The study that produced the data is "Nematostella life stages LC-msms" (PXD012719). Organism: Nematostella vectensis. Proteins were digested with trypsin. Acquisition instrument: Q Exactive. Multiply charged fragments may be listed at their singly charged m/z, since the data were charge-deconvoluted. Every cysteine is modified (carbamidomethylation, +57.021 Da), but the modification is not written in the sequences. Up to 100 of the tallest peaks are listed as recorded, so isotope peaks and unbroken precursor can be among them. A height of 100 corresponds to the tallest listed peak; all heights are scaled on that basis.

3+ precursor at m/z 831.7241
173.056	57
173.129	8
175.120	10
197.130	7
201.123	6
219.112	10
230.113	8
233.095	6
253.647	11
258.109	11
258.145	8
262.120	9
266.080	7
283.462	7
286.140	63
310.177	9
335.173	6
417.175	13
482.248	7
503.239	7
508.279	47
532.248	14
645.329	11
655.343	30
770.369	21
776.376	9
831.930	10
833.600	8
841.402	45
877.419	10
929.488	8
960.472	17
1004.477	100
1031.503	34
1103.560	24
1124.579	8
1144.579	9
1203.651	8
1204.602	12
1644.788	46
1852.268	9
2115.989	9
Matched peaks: [(173.06, "b1"), (173.13, "int(TV-28)"), (197.13, "int(PV)"), (201.12, "int(TV)"), (219.11, "int(AF)"), (233.10, "int(MT)"), (258.11, "int(EGA)"), (258.15, "a2"), (286.14, "b2"), (310.18, "y2"), (417.18, "b3"), (508.28, "y4"), (655.34, "y5"), (770.37, "y6"), (841.40, "y7"), (1004.48, "y8"), (1103.56, "y9"), (1204.60, "y10")]
Best candidate: [Carbamyl]-EIMTNGPVEGAFTVYADFPTYK
Assignment confidence: 90%
Competing matches: none found
Mods: carbamylation on the N-terminus; Molecular formula: C114H165N25O36S; Monoisotopic mass: 2492.1570 Da; Error: -2.6 ppm; Intensity explained: 63%; Backbone bonds with an ion: 11 of 21; Organism: Nematostella vectensis